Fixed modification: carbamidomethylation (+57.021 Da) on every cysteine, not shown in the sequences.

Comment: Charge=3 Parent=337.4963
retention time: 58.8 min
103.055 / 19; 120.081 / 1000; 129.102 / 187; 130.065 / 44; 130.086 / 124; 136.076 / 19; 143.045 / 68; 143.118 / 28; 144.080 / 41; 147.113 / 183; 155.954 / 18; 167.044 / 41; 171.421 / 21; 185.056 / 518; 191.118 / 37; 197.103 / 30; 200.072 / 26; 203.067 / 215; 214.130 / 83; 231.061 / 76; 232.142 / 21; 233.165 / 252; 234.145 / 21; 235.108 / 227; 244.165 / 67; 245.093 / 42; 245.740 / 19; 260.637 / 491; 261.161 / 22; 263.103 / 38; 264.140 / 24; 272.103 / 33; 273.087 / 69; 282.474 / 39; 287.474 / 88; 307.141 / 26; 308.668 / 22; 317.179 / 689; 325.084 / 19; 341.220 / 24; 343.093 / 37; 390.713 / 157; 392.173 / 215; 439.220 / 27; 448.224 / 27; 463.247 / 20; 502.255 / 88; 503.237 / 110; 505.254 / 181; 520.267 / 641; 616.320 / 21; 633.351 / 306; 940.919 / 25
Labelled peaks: 120.08 -> imm F; 129.10 -> y(1)-18; 130.09 -> y(1)-17; 147.11 -> y(1); 203.07 -> a(2); 214.13 -> GR internal; 231.06 -> b(2); 233.17 -> FL-28 internal; 235.11 -> DF-28 internal; 260.64 -> y(4)^2; 261.16 -> FL internal; 263.10 -> DF internal; 307.14 -> y(2); 308.67 -> y(5)-17^2; 317.18 -> y(5)^2; 390.71 -> y(6)^2; 439.22 -> y(7)-18^2; 448.22 -> y(7)^2; 463.25 -> y(3); 502.26 -> y(4)-18; 503.24 -> y(4)-17; 520.27 -> y(4); 616.32 -> y(5)-17; 633.35 -> y(5)
Suggested sequence: DDFLGRCK
Confidence: firm, 99%
Mods: only the fixed ones; Molecular formula: C42H67N13O14S; Calculated monoisotopic mass: 1009.4651 Da; Matched intensity: 73%; Backbone bonds with an ion: 7 of 7; From protein: Extended synaptotagmin-1 (ESYT1, Q9BSJ8); Location: 728-735; Protein's organism: Homo sapiens; Observed mass: 1009.467 Da; Order not shown by the fragments: none

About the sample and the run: organism=Homo sapiens. Recorded for this sample: material: colorectal tissue, microdissected cells (FFPE); clinical group: cancer. enzyme=trypsin. Ions fragmented via HCD.